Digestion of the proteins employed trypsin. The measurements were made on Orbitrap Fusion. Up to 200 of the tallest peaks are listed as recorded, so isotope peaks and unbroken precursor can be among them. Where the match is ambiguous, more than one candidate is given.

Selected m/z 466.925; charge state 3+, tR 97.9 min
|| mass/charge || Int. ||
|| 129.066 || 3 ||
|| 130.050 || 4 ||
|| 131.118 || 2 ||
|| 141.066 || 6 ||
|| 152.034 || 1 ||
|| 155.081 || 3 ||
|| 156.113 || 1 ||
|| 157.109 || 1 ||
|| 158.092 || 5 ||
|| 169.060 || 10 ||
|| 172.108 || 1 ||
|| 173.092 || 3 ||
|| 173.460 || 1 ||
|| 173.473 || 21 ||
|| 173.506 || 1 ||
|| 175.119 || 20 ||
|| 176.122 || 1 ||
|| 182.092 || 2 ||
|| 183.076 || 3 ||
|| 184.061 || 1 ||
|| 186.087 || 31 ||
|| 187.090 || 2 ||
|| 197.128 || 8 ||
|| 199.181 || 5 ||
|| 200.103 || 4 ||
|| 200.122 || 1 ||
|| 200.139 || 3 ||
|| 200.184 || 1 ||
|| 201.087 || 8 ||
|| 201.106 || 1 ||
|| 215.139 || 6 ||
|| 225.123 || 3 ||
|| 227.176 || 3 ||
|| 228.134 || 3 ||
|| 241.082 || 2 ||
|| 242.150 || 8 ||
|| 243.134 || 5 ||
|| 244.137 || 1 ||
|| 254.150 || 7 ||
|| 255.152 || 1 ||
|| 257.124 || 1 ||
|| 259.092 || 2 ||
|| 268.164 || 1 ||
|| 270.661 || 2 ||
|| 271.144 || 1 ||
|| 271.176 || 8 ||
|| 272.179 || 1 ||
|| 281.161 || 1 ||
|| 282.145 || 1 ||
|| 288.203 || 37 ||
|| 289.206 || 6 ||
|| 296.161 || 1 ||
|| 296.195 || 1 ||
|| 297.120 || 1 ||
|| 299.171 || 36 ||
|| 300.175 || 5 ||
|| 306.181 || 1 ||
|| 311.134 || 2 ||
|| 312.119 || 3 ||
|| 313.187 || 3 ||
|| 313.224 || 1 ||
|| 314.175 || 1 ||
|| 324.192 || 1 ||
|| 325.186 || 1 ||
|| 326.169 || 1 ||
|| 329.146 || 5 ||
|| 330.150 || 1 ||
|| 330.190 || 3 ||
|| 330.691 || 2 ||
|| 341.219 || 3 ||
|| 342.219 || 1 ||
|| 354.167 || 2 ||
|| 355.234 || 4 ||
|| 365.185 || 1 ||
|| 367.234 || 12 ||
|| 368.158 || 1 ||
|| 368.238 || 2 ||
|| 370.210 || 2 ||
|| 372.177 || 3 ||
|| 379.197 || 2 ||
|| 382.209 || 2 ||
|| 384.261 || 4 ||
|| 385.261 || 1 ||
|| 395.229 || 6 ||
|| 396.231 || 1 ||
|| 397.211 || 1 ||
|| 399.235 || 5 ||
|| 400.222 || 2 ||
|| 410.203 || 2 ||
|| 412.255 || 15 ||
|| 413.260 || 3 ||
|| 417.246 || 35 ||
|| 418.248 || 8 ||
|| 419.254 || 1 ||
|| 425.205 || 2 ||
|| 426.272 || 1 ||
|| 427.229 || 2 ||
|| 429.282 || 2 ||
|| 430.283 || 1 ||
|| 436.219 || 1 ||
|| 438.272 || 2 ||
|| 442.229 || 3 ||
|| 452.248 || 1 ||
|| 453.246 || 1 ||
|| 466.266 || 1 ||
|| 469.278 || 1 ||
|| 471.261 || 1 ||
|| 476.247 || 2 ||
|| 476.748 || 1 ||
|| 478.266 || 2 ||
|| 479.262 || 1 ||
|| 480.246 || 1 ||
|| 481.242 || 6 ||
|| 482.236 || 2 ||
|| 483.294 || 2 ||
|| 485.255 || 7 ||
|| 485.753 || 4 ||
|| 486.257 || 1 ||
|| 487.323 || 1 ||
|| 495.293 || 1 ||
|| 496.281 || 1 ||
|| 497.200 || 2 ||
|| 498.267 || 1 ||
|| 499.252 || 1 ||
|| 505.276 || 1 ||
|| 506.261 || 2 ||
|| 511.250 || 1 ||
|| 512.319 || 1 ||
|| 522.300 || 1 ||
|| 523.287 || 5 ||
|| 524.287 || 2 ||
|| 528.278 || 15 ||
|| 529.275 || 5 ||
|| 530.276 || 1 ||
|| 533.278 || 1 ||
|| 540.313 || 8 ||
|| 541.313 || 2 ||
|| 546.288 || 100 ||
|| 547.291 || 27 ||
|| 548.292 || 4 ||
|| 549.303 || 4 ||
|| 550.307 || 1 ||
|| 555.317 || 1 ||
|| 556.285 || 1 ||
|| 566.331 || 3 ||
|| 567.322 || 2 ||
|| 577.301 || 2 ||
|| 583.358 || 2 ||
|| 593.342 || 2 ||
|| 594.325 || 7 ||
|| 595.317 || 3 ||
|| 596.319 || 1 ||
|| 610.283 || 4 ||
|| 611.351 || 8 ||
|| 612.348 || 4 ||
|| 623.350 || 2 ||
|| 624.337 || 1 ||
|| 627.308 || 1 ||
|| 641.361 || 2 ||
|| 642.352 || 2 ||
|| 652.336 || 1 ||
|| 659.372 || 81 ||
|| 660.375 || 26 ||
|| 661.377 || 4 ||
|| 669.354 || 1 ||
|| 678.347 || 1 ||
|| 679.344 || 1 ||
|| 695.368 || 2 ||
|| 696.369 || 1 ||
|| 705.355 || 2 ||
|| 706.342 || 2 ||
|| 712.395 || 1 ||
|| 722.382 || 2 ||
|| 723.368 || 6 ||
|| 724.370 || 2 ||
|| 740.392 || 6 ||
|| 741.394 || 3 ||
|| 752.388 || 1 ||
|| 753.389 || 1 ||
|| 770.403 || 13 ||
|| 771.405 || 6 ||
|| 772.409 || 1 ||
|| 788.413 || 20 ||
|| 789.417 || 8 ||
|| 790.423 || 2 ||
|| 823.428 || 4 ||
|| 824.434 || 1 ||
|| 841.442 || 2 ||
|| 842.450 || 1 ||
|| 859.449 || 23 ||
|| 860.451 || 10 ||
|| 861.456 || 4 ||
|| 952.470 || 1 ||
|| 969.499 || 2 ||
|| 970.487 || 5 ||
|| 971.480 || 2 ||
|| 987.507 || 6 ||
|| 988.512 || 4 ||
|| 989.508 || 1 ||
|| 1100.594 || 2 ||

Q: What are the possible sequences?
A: ANLLQAEIEELR
Confidence in the match: 99%

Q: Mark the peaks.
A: 546.288 y4, 659.372 y5, 288.203 y2, 299.171 b3, 417.246 y3, 186.087 b2, 547.291 y4+i, 660.375 y5+i, 859.449 y7, 175.119 y1, 788.413 y6, 412.255 b4, 528.278 y4-18, 770.403 y6-18, 860.451 y7+i, 169.060 b2-17, 271.176 a3, 540.313 b5, 789.417 y6+i, 611.351 b6, 201.087 internal AE, 242.150 internal LQ, 418.248 y3+i, 485.255 y8-18^2, 594.325 b6-17, 740.392 b7, 987.507 y8, 215.139 internal EI-28, 395.229 b4-17, 723.368 b7-17, 771.405 y6-18+i, 289.206 y2+i, 523.287 b5-17, 158.092 a2, 300.175 b3+i, 970.487 y8-17, 329.146 internal QAE, 243.134 internal EI, 399.235 y3-18, 199.181 internal LL-28, 485.753 y8-18^2+i, 200.103 internal QA, 612.348 b6+i, 384.261 a4, 355.234 internal LLQ, 661.377 y5+2i, 861.456 y7+2i, 548.292 y4+2i, 988.512 y8+i, 173.092 internal AE-28, 200.139 internal NL-28, 225.123 internal EI-18, 330.190 y5^2, 183.076 internal AE-18, 228.134 internal NL, 313.187 internal LQA, 741.394 b7+i, 341.219 internal NLL, 413.260 b4+i, 372.177 internal EIE, 227.176 internal LL, 442.229 internal LQAE, 259.092 internal EE, 311.134 internal QAE-18, 724.370 b7-17+i, 541.313 b5+i, 354.167 internal EIE-18, 524.287 b5-17+i, 400.222 y3-17, 722.382 b7-18, 187.090 b2+i, 969.499 y8-18, 1100.594 y9, 241.082 internal EE-18, 641.361 y5-18, 583.358 a6, 790.423 y6+2i, 593.342 b6-18, 330.691 y5^2+i, 841.442 y7-18, 469.278 internal NLLQ, 712.395 a7, 842.450 y7-18+i, 426.272 internal LLQA, 512.319 a5, 396.231 b4-17+i, 176.122 y1+i, 330.150 internal QAE+i, 486.257 y8-18^2+2i, 772.409 y6-18+2i, 419.254 y3+2i, 281.161 b3-18, 385.261 a4+i, 157.109 y1-18, 172.108 internal QA-28, 272.179 a3+i, 282.145 b3-17, 989.508 y8+2i, 522.300 b5-18, 244.137 internal EI+i, 200.122 y3-18^2

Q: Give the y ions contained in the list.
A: y1, y2, y3, y4, y5, y6, y7, y8 and y9.